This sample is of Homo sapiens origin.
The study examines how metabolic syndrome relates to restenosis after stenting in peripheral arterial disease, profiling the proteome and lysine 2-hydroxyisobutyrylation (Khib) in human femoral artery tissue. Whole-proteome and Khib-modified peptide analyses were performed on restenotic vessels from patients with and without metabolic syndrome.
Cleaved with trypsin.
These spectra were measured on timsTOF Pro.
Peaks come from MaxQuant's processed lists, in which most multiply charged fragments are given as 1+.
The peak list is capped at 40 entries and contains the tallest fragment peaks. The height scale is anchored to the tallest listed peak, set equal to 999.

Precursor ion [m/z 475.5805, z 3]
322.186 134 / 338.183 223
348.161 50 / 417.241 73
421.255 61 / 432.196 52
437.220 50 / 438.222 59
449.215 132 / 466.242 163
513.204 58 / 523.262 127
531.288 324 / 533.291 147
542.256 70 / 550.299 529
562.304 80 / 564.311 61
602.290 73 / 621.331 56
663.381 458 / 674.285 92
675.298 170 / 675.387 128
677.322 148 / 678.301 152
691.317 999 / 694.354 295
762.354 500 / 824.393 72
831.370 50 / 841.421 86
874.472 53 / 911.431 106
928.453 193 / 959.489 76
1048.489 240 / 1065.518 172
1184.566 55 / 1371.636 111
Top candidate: IAHVELAD(-18.01)AGQYR [90%]
PTMs: dehydration on D8 | Elemental formula: C63H97N19O19 | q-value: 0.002 | From protein: Basement membrane-specific heparan sulfate proteoglycan core protein (HSPG2, P98160) | Position in protein: 3542-3554 | Residues whose order the peaks leave open: I1-H3, D8-A9, Y12-R13
Annotation: 338.183 y2 | 466.242 y3 | 523.262 y4 | 691.317 y6 | 762.354 y7 | 438.222 y8^2 | 322.186 b3 | 421.255 b4 | 550.299 b5 | 663.381 b6 | 959.489 b10 | 449.215 y3-NH3 | 674.285 y6-NH3